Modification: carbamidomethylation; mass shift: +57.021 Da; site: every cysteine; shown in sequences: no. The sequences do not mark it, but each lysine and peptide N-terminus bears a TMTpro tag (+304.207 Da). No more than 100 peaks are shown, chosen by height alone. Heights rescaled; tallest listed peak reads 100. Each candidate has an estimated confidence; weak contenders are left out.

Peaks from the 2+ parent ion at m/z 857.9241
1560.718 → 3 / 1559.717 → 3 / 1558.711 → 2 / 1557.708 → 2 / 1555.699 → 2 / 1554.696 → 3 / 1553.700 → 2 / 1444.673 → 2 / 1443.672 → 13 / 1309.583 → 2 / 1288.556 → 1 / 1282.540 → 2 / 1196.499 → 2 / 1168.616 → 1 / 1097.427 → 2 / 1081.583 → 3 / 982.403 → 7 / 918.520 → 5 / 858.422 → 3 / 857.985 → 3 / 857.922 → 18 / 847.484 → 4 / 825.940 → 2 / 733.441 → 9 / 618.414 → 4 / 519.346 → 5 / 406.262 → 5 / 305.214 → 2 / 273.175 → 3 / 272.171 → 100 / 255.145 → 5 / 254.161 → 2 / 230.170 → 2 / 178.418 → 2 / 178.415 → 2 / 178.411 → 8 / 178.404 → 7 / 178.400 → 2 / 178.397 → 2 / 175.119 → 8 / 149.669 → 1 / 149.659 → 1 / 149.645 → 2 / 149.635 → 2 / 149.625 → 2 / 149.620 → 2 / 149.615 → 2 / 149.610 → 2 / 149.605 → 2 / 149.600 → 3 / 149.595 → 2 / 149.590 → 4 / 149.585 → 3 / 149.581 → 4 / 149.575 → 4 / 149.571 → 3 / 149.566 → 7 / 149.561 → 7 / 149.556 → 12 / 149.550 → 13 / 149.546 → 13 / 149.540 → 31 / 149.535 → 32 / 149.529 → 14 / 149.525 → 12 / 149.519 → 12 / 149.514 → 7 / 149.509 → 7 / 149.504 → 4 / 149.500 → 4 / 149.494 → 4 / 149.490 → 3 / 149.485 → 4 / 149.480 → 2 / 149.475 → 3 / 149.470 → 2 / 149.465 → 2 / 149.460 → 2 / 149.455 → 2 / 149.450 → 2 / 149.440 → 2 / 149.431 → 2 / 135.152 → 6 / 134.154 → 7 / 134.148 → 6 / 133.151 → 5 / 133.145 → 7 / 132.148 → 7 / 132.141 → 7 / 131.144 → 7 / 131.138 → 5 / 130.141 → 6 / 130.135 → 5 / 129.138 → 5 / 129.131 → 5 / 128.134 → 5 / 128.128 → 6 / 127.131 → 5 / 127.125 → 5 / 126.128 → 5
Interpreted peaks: y1 = 175.119; y2 = 272.171; y8 = 982.403; y9 = 1097.427; y10 = 1196.499; y11 = 1309.583; b1 = 406.262; b2 = 519.346; b3 = 618.414; b4 = 733.441; b5 = 847.484; b6 = 918.520; b7 = 1081.583; b8 = 1168.616; b10 = 1443.672; y2-H2O = 254.161; y2-NH3 = 255.145; precursor²⁺ = 857.922; whole tag = 305.214; reporter = 126.128; reporter = 127.125; reporter = 127.131; reporter = 128.128; reporter = 128.134; reporter = 129.131; reporter = 129.138; reporter = 130.135; reporter = 130.141; reporter = 131.138; reporter = 131.144; reporter = 132.141; reporter = 132.148; reporter = 133.145; reporter = 133.151; reporter = 134.148; reporter = 134.154; reporter = 135.152; y2+i = 273.175; precursor²⁺+i = 858.422; b10+i = 1444.673
Rank 1: TLVDNAYSCDPR
Reliability: high
Alternative assignments: none in contention
Mods: only the fixed ones; Molecular formula: C66[13C]7H116N18[15N]2O25S; Mass error: +1.1 ppm; Explained intensity: 51%; Protein match: DnaJ homolog subfamily C member 2 (DNAJC2, Q99543); Organism: Homo sapiens; Measured neutral mass: 1713.834 Da; Residues the ladder does not order: C9-D10

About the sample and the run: Organism of origin: Homo sapiens. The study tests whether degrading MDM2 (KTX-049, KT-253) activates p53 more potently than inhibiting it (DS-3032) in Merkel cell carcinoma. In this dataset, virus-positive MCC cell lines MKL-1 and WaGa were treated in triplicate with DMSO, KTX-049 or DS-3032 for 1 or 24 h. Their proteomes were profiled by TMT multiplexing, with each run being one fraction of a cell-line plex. Proteolytic enzyme: trypsin. Setup: Orbitrap Fusion Lumos, HCD.